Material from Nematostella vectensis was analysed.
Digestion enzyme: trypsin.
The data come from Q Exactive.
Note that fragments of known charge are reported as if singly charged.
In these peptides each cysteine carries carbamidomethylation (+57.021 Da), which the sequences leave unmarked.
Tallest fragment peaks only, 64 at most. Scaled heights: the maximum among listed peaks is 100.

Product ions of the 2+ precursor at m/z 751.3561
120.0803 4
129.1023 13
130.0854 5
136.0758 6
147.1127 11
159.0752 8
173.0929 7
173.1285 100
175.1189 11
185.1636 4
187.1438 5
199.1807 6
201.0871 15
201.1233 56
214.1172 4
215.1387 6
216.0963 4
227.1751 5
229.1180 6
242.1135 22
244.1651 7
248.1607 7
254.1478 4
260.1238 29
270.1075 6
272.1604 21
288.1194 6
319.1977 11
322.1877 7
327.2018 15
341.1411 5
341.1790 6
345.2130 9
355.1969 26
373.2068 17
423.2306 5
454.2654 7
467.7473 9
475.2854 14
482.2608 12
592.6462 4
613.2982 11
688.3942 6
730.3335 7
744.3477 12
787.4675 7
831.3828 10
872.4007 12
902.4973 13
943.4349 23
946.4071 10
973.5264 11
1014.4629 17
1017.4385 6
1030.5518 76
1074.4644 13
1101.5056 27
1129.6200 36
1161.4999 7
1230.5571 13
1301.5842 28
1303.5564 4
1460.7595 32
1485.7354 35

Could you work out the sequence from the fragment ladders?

The precursor ion at m/z 751.3561 carries charge 2+, so its neutral mass is 1500.698 Da.

With water plus a proton (19.018) as the starting point, the y ladder from the C-terminus reads:
y1 147.1127: +128.0949 = K
y2 248.1607: +101.0480 = T
y3 319.1977: +71.0370 = A
y4 482.2608: +163.0631 = Y
y5 613.2982: +131.0374 = M
y6 744.3477: +131.0495 = M
y7 872.4007: +128.0530 = Q
y8 943.4349: +71.0342 = A
y10 1101.5056: +158.0707 = a gap consistent with A + S, or G + T
y11 1230.5571: +129.0515 = E
y12 1301.5842: +71.0271 = A
MH+ minus the last y ion: 200.12 = a gap consistent with L/I + S, or T + V

b fragments, read from the N-terminus, starting with one proton (1.007):
b2 201.1233: +200.1160 = a gap consistent with L/I + S, or T + V
b3 272.1604: +71.0371 = A

Sequence with mass gaps: {200.1160}AE{158.0707}AQMMYATK.

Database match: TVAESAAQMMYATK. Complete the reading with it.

The gap of 200.1160 is TV, calculated 200.116.
The gap of 158.0707 is SA, calculated 158.069.
Total: 1500.695 Da calculated, 1500.698 Da from the precursor.

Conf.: 0.99
Annotated peaks:
173.1285: a2
201.1233: b2
1301.5842: y12
1101.5056: y10
943.4349: y8
272.1604: b3
201.0871: internal AE
129.1023: y1-H2O
1230.5571: y11
872.4007: y7
482.2608: y4
744.3477: y6
147.1127: y1
613.2982: y5
319.1977: y3
159.0752: internal SA
173.0929: internal AT
244.1651: a3
248.1607: y2
136.0758: imm Y
270.1075: internal AES-H2O
288.1194: internal AES
130.0854: y1-NH3
254.1478: b3-H2O